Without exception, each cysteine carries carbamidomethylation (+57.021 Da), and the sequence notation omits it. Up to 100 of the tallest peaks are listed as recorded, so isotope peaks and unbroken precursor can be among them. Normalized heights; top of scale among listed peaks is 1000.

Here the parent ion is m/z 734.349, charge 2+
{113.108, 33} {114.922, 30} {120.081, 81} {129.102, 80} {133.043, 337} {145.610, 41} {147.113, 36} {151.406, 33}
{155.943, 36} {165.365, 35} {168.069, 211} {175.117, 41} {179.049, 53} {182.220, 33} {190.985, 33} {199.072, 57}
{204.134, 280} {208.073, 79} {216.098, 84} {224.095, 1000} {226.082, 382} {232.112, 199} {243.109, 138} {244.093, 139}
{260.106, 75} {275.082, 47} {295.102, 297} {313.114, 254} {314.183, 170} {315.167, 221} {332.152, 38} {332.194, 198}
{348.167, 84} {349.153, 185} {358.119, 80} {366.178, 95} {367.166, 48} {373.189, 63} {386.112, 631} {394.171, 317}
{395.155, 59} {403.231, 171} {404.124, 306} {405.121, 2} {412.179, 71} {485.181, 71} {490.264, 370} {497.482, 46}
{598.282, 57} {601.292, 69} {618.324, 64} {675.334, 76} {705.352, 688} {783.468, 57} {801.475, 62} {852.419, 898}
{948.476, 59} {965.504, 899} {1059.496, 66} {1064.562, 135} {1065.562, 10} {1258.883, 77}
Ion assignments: imm F at 120.081; y1-H2O at 129.102; imm C(cam) at 133.043; y1 at 147.113; y2 at 204.134; a2 at 216.098; b2-H2O at 226.082; internal CV-CO at 232.112; b2 at 244.093; internal CV at 260.106; internal NC at 275.082; y3-H2O at 314.183; y3-NH3 at 315.167; y3 at 332.194; internal CVL at 373.189; b3-H2O at 386.112; y4 at 403.231; b3 at 404.124; b4-H2O at 485.181; y5 at 490.264; y6-NH3 at 601.292; y6 at 618.324; y7 at 705.352; y8 at 852.419; y9-NH3 at 948.476; y9 at 965.504; y10 at 1064.562; y10 M+1 at 1065.562
ID: ENCVLFSQSAQGK
Reliability: 0.99
Bonds covered: 11 of 12
Protein match: C-type lectin domain family 3 member A (Clec3a, Q9EPW4)
Species: Mus musculus
Observed mass: 1466.683 Da
Stretches of unproven order: E1-N2

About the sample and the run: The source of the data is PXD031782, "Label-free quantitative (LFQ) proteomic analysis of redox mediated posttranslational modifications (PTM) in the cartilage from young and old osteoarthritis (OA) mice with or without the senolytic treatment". Origin (species): Mus musculus. The sample: strain: C57BL/6; material: knee joint cartilage; health: osteoarthritis (anterior cruciate ligament transection). Cleavage enzyme: trypsin. The mass spectrometer used for acquisition was Q Exactive HF.